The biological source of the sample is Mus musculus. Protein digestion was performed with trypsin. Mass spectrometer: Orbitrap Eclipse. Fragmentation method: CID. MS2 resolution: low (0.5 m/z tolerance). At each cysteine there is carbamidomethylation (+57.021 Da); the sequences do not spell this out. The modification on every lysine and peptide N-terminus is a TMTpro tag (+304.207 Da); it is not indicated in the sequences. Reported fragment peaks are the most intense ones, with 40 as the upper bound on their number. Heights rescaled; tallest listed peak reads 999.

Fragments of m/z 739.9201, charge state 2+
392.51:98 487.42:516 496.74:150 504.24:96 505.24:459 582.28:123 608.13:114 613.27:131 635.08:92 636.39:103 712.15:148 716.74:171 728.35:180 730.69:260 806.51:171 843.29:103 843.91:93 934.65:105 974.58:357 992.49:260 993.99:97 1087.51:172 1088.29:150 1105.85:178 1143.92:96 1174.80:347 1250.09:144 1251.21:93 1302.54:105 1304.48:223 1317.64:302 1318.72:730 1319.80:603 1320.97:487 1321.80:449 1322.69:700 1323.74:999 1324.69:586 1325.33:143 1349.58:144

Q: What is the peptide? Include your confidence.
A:
* SIMVAGELGAAR: 99%

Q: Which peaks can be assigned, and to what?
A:
487.42  y5
505.24  b2
636.39  b3
806.51  b5
843.29  y9
974.58  y10
992.49  b7
1087.51  y11
1105.85  b8
1304.48  b11

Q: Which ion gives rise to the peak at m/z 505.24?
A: m/z 505.24, ion b2, the first 2 residues (SI), charge 1+.

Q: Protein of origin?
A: Host cell factor 1 (Hcfc1, Q61191), residues 1249 to 1260.

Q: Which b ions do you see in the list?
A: b2, b3, b5, b7, b8 and b11.

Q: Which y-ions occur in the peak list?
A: y5, y9, y10 and y11.